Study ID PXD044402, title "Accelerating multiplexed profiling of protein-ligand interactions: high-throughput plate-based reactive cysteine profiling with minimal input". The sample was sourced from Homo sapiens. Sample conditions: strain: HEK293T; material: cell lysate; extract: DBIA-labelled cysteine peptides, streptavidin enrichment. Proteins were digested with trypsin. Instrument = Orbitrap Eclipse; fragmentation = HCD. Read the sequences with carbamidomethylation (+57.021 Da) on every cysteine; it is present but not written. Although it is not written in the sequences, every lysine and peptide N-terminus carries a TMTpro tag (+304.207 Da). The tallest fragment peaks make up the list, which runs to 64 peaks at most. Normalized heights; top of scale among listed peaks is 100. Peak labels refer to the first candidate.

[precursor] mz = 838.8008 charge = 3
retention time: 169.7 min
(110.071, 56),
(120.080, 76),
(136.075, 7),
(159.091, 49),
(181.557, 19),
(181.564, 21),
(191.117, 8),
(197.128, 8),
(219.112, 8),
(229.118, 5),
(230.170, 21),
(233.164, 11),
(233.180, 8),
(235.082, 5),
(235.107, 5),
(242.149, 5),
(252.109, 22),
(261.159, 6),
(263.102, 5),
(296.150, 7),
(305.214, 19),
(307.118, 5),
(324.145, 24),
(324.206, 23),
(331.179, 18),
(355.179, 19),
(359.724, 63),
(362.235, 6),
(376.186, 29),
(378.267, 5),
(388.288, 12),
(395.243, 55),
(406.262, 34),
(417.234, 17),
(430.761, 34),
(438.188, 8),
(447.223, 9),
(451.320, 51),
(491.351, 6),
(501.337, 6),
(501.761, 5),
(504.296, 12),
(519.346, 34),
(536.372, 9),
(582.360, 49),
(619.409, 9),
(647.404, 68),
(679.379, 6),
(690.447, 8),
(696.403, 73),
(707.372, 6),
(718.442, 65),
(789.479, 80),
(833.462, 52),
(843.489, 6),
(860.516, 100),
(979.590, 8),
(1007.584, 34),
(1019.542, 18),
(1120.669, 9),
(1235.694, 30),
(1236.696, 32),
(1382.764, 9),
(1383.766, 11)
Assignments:
110.071,imm H
120.080,imm F
159.091,imm W
191.117,AF-CO internal
219.112,AF internal
229.118,LD internal
233.164,FL-CO internal
235.107,DF-CO internal
242.149,LQ internal
252.109,HN internal
261.159,FL internal
263.102,DF internal
296.150,WH-CO internal
305.214,cleaved tag
324.145,WH internal
376.186,FLD internal
378.267,a1
406.262,b1
417.234,y4++
438.188,WHN internal
447.223,AFLD internal
451.320,y1
491.351,a2
501.337,b2-H2O
501.761,y5-NH3++
519.346,b2
582.360,y2
619.409,a3
647.404,b3
679.379,y3-NH3
690.447,a4
696.403,y3
718.442,b4
789.479,b5
833.462,y4
843.489,b6-NH3
860.516,b6
979.590,a7
1007.584,b7
1019.542,y5
1120.669,b8
1235.694,b9
1236.696,b9 iso1
1382.764,b10
1383.766,b10 iso1
Shortlist:
* TLQAAAFLDFLWHNMK, 99%
Monoisotopic mass: 2513.3750 Da | Error: +2.2 ppm | Explained intensity: 77% | Bonds covered: 15 of 15 | Protein: Transducin beta-like protein 3 (TBL3, Q12788) | Protein's organism: Homo sapiens | Observed mass: 2513.381 Da | Order not shown by the fragments: none